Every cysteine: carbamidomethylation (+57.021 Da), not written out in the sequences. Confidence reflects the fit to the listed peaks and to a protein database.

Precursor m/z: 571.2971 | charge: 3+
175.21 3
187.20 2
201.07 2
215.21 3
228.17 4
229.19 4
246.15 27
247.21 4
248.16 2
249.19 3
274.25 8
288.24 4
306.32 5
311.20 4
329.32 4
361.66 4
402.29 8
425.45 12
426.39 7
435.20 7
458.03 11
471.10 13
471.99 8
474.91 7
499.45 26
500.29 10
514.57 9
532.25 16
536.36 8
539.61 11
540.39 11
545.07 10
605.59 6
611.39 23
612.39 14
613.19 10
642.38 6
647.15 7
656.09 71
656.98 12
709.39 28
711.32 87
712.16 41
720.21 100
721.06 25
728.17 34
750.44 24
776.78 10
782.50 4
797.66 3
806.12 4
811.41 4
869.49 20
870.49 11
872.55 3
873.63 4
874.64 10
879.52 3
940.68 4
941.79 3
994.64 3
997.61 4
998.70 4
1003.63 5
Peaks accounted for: 175.21 [y1], 288.24 [y2], 425.45 [y3], 611.39 [y5], 306.32 [y5(2+)], 869.49 [y7], 435.20 [y7(2+)], 997.61 [y8], 499.45 [y8(2+)], 656.09 [y11(2+)], 720.21 [y12(2+)], 776.78 [y13(2+)], 274.25 [b2], 402.29 [b3], 536.36 [y4-H2O], 246.15 [a2], 870.49 [y7 M+1]
Rank 1: CIQSILKEEGEHIR
Reliability: confident
Mods: only the fixed ones | Precursor mass error: -1.7 ppm | Intensity explained: 41% | Bond coverage: 9 of 13 | Taxon: Homo sapiens | Order taken from the database: S4-L6, G10-E11

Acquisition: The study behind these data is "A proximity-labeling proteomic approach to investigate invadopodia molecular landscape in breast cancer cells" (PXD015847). Sample organism: Homo sapiens. Conditions of this sample: strain: MDA-MB-231; material: cells; extract: avidin pulldown of biotinylated proteins. Proteins were proteolysed with trypsin. The mass spectrometer used for acquisition was LTQ Orbitrap Velos. Fragment masses are of low resolution, good to about 0.5 m/z.